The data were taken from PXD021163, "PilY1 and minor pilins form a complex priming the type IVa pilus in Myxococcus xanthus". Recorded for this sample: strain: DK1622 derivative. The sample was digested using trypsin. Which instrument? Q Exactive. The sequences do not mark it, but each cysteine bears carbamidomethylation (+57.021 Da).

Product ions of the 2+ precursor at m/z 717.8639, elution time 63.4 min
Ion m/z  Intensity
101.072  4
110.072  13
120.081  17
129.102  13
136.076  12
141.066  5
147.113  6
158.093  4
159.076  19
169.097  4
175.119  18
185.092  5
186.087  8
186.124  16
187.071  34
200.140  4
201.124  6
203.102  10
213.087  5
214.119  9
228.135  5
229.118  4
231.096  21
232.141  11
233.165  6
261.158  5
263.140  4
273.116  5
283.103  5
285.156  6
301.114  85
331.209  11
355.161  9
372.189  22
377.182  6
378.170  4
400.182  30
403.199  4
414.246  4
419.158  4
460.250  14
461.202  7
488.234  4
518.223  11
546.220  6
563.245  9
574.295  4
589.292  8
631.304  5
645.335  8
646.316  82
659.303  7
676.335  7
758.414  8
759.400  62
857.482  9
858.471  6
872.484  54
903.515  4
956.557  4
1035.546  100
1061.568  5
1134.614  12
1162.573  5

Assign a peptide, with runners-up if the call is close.
#1 DANVYLIGEEVGR (0.99)

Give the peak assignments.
[(136.08, "Imm-Y"), (158.09, "y1-NH3+"), (159.08, "a2+"), (175.12, "y1+"), (186.09, "AN internal"), (186.12, "NV-CO internal"), (187.07, "b2+"), (201.12, "EV-CO internal"), (214.12, "NV internal"), (229.12, "EV internal"), (232.14, "y2+"), (263.14, "VY internal"), (273.12, "a3+"), (283.10, "b3-H2O+"), (285.16, "ANV internal"), (301.11, "b3+"), (331.21, "y3+"), (372.19, "a4+"), (377.18, "NVY internal"), (400.18, "b4+"), (460.25, "y4+"), (546.22, "b5-NH3+"), (563.25, "b5+"), (589.29, "y5+"), (646.32, "y6+"), (659.30, "b6-NH3+"), (676.34, "b6+"), (759.40, "y7+"), (872.48, "y8+"), (1035.55, "y9+"), (1134.61, "y10+")]

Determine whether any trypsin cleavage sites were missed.
None present.

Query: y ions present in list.
y1, y2, y3, y4, y5, y6, y7, y8, y9 and y10.